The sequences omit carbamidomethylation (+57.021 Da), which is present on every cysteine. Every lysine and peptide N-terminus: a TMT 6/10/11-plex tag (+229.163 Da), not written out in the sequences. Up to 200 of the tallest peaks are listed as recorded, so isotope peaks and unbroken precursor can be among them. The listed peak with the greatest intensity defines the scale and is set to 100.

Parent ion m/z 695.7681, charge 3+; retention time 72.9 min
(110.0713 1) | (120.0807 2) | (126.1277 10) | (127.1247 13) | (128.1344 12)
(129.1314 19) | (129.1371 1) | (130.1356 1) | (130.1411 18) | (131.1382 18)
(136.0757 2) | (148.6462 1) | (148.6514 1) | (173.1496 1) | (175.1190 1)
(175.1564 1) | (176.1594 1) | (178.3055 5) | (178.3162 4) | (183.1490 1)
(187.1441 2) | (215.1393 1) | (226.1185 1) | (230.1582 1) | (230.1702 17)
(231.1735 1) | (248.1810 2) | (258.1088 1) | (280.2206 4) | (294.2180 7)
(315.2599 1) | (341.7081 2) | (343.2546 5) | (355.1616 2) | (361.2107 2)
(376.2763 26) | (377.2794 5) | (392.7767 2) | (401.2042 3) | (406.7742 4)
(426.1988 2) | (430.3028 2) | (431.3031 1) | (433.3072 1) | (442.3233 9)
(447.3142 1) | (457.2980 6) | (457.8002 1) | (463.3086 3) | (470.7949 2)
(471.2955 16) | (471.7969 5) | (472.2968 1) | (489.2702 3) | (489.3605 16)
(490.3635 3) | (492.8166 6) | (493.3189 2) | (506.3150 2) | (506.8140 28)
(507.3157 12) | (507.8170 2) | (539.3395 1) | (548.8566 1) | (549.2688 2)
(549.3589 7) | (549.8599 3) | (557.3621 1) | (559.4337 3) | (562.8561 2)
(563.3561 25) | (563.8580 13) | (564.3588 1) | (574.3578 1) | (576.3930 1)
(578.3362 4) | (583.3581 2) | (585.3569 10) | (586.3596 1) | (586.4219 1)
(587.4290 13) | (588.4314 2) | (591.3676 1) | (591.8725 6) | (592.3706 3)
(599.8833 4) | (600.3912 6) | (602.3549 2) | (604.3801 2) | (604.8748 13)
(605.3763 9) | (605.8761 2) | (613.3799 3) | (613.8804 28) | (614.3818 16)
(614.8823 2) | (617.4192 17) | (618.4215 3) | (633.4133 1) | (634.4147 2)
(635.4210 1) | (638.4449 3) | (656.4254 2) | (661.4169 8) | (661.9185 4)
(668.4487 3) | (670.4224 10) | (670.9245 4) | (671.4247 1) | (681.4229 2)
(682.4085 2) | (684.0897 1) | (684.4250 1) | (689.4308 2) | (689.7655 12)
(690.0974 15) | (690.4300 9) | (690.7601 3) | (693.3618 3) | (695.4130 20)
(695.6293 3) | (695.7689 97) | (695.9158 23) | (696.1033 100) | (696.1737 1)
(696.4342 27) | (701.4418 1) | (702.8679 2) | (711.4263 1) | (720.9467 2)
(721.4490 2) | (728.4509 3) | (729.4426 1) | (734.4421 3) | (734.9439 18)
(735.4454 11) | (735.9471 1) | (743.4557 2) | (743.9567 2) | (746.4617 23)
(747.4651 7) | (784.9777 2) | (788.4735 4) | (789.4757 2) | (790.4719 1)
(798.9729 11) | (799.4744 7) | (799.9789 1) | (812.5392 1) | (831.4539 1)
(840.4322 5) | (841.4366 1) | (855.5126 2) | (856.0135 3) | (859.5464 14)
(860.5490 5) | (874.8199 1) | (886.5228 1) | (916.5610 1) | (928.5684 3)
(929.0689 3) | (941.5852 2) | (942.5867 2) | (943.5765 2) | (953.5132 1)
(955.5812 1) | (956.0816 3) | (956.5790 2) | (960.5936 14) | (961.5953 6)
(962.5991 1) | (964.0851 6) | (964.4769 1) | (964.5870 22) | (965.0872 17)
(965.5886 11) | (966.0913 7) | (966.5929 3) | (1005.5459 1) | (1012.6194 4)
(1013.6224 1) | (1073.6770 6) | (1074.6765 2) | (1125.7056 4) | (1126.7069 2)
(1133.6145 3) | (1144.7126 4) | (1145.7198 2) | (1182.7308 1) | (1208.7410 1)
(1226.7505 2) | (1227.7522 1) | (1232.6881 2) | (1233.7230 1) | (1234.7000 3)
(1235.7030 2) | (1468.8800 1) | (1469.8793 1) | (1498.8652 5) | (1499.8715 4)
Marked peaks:
- y1, 376.28
- y2, 489.36
- y3, 617.42
- y4, 746.46
- y5, 859.55
- y6, 960.59
- y7, 1073.68
- y8, 1144.71
- y11, 1498.87
- b1, 587.43
- b1++, 294.22
- b3, 812.54
- b3++, 406.77
- b4, 941.59
- b4++, 471.30
- b5, 1012.62
- b5++, 506.81
- b6, 1125.71
- b6++, 563.36
- b7, 1226.75
- b7++, 613.88
- b8++, 670.42
- b9, 1468.88
- b9++, 734.94
- b10++, 798.97
- b11++, 855.51
- y3-NH3, 600.39
- y4-H2O, 728.45
- y4-NH3, 729.44
- y6-NH3, 943.58
- b7-H2O, 1208.74
- b7-H2O++, 604.87
- b8-H2O++, 661.42
- a1, 559.43
- precursor-H2O+++, 689.77
- precursor+++, 695.77
- int(LT-CO), 187.14
- int(LT), 215.14
- int(PQ), 226.12
- int(QE), 258.11
- int(PQE), 355.16
- int(PQEA), 426.20
- cleaved tag, 230.17
- reporter, 126.13
- reporter, 127.12
- reporter, 128.13
- reporter, 129.13
- reporter, 129.14
- reporter, 130.14
- reporter, 130.14
- reporter, 131.14
- cleaved tag 13C, 231.17
- y1 13C, 377.28
- b4++ 13C, 471.80
- b4++ 13C2, 472.30
- y2 13C, 490.36
- b5++ 13C, 507.32
- b5++ 13C2, 507.82
- b6++ 13C, 563.86
- b6++ 13C2, 564.36
- b1 13C, 588.43
- b7-H2O++ 13C, 605.38
- b7-H2O++ 13C2, 605.88
- b7++ 13C, 614.38
- b7++ 13C2, 614.88
- y3 13C, 618.42
- b8-H2O++ 13C, 661.92
- b8++ 13C, 670.92
- b8++ 13C2, 671.42
- precursor-H2O+++ 13C, 690.10
- precursor-H2O+++ 13C2, 690.43
- precursor-H2O+++ 13C3, 690.76
- precursor+++ 13C, 696.10
- precursor+++ 13C2, 696.43
- b9++ 13C, 735.45
- b9++ 13C2, 735.95
- y4 13C, 747.47
- b10++ 13C, 799.47
- b10++ 13C2, 799.98
- b11++ 13C, 856.01
- y5 13C, 860.55
- b4 13C, 942.59
- y6 13C, 961.60
- y6 13C2, 962.60
- b5 13C, 1013.62
- y7 13C, 1074.68
- b6 13C, 1126.71
- y8 13C, 1145.72
- b7 13C, 1227.75
- b9 13C, 1469.88
- y11 13C, 1499.87
Best hit: KPQEALTLEQLK (very high)
PTMs: only the fixed ones
Formula: C86[13C]12H168N19[15N]3O26
Theoretical neutral mass: 2084.2814 Da
Mass error: +0.5 ppm
Share of listed intensity explained: 72%
Bond coverage: 10 of 11
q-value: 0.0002
Neutral mass: 2084.282 Da
Residues whose order the peaks leave open: P2-Q3
Further peaks fit a co-eluting peptide: IQNPPPEQIFDDSK, charge 3, m/z 696.05; its peaks: y2 463.31, y3 578.34, b3 585.36, b4 682.41, y4 693.36, y5 840.43, y6 953.51, b8 1133.61

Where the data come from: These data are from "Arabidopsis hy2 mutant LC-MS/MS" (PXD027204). Sample from Arabidopsis thaliana. The study asks how the phytochromobilin synthase gene HY2 takes part in the salt stress response of Arabidopsis. Seedlings of wild type (Col-4) and the hy2 mutant were treated with 200 mM NaCl or water (mock) for 5 h. Proteins were compared by TMT6-labelled quantitative proteomics with peptide pre-fractionation. Experimental condition: strain: Col-4; material: seedlings; genotype: wild type; medium: half-strength Murashige and Skoog, 1% sucrose, agar; fraction: 5. Proteins were subjected to digestion with trypsin. Setup: Orbitrap Fusion Lumos, HCD.